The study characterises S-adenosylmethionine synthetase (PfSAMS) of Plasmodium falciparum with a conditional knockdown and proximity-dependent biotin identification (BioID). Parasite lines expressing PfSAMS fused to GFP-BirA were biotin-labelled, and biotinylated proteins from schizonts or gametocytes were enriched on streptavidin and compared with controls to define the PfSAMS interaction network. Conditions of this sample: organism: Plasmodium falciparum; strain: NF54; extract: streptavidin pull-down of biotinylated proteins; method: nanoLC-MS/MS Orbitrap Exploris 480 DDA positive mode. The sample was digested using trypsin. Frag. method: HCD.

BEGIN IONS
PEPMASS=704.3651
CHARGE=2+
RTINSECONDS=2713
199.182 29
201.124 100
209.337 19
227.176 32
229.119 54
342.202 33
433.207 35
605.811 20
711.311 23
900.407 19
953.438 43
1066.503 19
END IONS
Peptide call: DILLEIFMGDNK, strong
PTMs: none
Elemental formula: C63H102N14O20S
Calculated monoisotopic mass: 1406.7116 Da
Error: +2.9 ppm
Intensity explained: 82%
Order not shown by the fragments: D1-I2, E5-I6, F7-M8, G9-K12
Peaks accounted for: 201.124 a2, 229.119 b2, 953.438 y8, 433.207 y4, 342.202 b3, 227.176 IL internal, 199.182 IL-CO internal, 711.311 y6